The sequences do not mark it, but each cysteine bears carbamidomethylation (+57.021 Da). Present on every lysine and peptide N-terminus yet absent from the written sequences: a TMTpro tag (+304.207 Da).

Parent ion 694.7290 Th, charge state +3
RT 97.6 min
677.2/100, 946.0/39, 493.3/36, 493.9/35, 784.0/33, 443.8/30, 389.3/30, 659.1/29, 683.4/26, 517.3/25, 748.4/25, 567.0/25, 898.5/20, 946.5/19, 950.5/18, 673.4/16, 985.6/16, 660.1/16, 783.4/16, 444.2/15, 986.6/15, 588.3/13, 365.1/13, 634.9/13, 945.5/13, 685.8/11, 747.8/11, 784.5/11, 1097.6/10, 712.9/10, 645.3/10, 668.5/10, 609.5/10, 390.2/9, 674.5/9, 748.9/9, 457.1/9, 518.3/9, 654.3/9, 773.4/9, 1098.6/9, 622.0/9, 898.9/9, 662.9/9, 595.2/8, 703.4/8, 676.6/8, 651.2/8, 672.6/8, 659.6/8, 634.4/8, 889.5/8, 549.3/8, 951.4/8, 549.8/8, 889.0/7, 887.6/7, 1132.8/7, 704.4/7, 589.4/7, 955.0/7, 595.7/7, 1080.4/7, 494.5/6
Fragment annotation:
389.3: y3+ +TLR
517.3: y4+ +Q
588.3: y5+ +A
950.5: y9+
1097.6: y10+ +F
549.3: y10++
645.3: b3+ +QLV
443.8: b5++ +QL
985.6: b6+ +V
493.3: b6++
1132.8: b7+ +F
712.9: b10++ +GSM[+15.9949]
748.4: b11++ +A
783.4: b12++ +A
898.5: b14++ +QT
1080.4: y10-NH3+
703.4: b10-H2O++
889.0: b14-H2O++
390.2: y3+ M+1
518.3: y4+ M+1
589.4: y5+ M+1
951.4: y9+ M+1
1098.6: y10+ M+1
Proposed peptides:
1. QLVQLVFGSM[+15.9949]AAQTLR (prob. 0.99)
Mods: oxidation on M10; Calculated mass: 2081.1628 Da; Intensity explained: 35%; Bonds covered: 9 of 15; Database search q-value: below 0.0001; Organism: Streptomyces formicae; Precursor neutral mass: 2081.165 Da

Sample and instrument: The specimen is from Streptomyces formicae. Cleavage enzyme: trypsin. The fragmentation method was CID, and the measurements were made on Orbitrap Eclipse. MS2 resolution: low (0.5 m/z tolerance).